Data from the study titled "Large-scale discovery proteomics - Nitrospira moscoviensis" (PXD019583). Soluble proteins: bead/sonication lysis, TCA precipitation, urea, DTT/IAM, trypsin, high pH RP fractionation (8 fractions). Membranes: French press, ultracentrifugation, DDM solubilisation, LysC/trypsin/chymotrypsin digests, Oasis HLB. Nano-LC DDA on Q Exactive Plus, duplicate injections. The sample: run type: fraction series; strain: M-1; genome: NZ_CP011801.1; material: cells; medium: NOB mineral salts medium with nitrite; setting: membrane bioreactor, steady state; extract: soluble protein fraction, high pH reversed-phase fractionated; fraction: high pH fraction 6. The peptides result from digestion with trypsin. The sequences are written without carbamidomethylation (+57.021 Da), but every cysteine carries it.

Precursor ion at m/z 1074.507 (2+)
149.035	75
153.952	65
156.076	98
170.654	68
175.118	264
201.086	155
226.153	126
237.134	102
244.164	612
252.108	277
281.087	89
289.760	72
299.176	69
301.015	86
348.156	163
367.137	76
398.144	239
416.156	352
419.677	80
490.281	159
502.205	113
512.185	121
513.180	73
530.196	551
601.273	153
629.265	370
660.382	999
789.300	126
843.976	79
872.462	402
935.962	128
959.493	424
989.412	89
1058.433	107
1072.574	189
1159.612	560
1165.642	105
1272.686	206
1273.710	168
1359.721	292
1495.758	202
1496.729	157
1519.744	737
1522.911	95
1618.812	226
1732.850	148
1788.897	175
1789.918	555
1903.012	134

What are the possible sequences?
YDHNVCSLSLSPDGLMLAR (99%)

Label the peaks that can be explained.
175.118 y1
252.108 internal HN
367.137 internal DHN
398.144 b3-H2O
416.156 b3
490.281 y4
502.205 a4
512.185 b4-H2O
513.180 b4-NH3
530.196 b4
601.273 a5
629.265 b5
660.382 y6
789.300 b6
872.462 y8
959.493 y9
989.412 b8
1058.433 b9-H2O
1072.574 y10
1159.612 y11
1272.686 y12
1359.721 y13
1519.744 y14
1618.812 y15
1732.850 y16